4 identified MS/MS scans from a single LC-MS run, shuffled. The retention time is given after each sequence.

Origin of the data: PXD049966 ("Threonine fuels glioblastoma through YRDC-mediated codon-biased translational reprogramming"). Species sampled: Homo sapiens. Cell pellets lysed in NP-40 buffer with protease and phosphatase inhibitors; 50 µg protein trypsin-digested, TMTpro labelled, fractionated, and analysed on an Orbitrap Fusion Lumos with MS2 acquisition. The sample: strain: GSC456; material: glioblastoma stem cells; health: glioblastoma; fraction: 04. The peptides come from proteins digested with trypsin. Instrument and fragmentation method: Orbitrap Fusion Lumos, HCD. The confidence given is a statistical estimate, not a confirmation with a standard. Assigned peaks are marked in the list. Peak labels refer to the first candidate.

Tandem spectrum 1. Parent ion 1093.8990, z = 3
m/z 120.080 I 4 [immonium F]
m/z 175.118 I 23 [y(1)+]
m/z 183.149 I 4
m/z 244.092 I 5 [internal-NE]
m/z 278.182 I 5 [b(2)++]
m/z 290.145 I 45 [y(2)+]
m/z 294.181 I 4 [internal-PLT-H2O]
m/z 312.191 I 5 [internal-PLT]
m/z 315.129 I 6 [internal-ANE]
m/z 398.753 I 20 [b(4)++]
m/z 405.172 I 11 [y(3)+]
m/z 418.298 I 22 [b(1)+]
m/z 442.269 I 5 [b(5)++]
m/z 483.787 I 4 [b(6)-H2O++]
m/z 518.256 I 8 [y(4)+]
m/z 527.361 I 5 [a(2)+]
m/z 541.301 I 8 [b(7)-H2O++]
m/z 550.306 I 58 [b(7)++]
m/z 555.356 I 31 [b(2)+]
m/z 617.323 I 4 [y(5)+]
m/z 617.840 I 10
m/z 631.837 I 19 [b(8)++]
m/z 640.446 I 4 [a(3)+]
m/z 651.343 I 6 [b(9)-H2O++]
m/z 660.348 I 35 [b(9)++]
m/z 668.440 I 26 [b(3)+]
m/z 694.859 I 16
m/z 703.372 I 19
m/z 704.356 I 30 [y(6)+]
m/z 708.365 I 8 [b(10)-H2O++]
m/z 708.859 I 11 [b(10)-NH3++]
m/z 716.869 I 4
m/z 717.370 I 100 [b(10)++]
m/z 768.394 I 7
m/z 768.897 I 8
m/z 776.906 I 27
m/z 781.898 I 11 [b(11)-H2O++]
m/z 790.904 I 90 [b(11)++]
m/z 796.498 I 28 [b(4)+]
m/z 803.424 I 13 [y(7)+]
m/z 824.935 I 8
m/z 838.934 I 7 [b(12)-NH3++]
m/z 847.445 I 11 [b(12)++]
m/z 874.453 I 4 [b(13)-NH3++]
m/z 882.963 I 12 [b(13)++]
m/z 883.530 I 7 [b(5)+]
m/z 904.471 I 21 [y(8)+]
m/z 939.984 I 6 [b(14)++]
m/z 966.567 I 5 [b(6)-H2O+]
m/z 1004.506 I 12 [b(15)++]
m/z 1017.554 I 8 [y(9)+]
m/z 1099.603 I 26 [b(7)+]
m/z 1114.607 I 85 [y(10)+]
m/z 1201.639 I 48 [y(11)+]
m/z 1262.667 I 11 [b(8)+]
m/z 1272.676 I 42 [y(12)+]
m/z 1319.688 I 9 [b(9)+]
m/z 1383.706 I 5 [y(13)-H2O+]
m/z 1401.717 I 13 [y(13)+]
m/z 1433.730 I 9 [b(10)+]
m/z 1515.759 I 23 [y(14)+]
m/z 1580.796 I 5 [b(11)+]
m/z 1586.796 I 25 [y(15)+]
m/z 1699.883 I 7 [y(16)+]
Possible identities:
* [TMTpro]-LHLQSTDYGNFLANEASPLTVSVIDDR (confidence 99%)
Retention time: 121.3 min

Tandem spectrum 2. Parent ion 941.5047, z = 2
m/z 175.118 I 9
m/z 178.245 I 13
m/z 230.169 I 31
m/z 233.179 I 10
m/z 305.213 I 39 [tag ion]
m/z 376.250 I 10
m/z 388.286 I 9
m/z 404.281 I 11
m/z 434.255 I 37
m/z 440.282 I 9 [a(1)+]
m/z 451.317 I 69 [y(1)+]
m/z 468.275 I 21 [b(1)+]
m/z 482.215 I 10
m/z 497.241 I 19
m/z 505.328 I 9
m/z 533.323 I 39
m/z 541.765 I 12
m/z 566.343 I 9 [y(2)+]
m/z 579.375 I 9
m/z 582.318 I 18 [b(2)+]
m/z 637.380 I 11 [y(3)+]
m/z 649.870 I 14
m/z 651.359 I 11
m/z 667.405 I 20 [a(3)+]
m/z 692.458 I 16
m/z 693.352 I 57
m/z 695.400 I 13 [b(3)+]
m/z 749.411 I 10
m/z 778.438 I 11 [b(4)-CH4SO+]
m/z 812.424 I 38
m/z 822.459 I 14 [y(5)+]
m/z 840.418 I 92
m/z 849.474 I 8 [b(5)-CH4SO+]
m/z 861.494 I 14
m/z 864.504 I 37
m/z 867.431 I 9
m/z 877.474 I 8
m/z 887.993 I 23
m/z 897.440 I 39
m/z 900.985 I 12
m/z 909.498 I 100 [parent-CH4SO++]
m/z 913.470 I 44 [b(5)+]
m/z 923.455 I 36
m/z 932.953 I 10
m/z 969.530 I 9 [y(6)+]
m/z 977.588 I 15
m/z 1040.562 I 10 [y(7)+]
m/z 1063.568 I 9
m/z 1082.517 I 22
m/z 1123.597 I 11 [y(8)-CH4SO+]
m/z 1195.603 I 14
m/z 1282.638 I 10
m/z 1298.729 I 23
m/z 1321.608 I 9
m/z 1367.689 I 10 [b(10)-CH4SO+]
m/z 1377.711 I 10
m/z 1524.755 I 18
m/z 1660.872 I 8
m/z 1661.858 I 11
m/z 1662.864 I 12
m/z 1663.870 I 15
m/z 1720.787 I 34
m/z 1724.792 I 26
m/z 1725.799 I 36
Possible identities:
* [TMTpro]-YNIM[Oxidation]AFNAADK[TMTpro] (confidence 99%)
Retention time: 83.5 min

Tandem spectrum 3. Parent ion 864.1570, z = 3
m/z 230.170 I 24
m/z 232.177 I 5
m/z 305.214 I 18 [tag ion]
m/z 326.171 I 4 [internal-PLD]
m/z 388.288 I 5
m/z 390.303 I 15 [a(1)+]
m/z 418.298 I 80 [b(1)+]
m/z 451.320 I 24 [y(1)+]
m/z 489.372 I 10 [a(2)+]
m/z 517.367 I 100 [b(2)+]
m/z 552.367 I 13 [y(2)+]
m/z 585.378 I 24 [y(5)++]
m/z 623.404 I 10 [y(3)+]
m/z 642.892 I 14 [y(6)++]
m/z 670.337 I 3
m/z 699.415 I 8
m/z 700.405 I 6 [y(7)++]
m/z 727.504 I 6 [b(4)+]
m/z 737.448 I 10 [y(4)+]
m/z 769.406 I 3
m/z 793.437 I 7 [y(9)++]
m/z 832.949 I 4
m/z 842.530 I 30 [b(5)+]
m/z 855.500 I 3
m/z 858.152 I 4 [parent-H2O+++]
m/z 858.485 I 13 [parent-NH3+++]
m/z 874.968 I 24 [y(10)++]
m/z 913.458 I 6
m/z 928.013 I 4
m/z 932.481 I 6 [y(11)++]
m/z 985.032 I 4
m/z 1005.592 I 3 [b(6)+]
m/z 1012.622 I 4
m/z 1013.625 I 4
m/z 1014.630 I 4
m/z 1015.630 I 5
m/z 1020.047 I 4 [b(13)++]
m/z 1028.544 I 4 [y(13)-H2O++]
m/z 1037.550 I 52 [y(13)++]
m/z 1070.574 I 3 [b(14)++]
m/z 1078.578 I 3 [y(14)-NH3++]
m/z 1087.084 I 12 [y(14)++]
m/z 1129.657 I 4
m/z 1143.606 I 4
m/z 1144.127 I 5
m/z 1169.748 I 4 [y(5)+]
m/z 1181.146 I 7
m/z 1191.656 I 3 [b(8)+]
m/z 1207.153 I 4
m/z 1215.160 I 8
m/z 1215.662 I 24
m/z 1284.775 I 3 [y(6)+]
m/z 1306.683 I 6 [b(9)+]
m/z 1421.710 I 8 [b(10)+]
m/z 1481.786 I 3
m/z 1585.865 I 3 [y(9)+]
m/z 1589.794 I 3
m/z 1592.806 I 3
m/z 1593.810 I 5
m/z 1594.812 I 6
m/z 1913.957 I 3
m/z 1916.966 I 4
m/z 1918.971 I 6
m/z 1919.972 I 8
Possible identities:
* [TMTpro]-LVPLDYGEDDK[TMTpro]NATK[TMTpro] (confidence 99%)
Probable co-eluting peptide: [TMTpro]-SEYTQPTPIQC[Carbamidomethyl]QGVPVALSGR, charge 3, m/z 864.79; its peaks: y(7)+ 699.415, y(9)+ 855.500, b(5)+ 913.458, y(14)+ 1481.786
Retention time: 86.7 min

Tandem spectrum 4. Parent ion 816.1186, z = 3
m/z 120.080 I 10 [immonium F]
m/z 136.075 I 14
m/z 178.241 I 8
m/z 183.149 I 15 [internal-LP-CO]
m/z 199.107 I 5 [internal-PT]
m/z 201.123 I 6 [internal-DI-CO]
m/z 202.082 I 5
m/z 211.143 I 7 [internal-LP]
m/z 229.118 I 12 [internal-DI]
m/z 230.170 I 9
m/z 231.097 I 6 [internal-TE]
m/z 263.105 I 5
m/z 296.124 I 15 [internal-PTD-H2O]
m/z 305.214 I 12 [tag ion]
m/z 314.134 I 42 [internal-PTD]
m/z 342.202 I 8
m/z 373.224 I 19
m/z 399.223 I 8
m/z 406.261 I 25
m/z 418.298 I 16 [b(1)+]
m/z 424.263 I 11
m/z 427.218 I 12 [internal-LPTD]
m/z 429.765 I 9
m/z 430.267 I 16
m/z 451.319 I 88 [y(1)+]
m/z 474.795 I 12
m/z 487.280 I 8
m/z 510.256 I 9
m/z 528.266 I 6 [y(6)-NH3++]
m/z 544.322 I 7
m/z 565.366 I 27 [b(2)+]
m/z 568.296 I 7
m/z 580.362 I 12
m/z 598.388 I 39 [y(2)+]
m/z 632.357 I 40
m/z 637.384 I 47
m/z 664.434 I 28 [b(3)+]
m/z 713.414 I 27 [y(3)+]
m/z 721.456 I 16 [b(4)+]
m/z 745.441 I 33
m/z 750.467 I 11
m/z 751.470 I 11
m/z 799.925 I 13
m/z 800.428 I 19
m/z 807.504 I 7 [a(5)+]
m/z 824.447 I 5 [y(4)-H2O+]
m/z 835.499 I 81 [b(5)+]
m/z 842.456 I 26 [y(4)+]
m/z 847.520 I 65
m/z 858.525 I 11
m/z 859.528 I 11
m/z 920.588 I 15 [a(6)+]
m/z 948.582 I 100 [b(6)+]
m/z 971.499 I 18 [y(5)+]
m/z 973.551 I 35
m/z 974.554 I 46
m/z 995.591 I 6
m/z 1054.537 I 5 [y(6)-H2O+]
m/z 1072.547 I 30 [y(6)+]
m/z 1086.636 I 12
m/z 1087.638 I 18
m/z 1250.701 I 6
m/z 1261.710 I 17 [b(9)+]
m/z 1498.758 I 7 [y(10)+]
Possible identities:
* [TMTpro]-LFVGNLPTDITEEDFK[TMTpro] (confidence 99%)
Probable co-eluting peptide: [TMTpro]-TPEIIDLYSNFPIGEK[TMTpro], charge 3, m/z 815.46; its peaks: y(2)+ 580.362, b(3)+ 632.357, y(3)+ 637.384, b(4)+ 745.441, y(4)+ 750.467, y(5)+ 847.520, b(5)+ 858.525, b(6)+ 973.551, b(7)+ 1086.636
Retention time: 129.4 min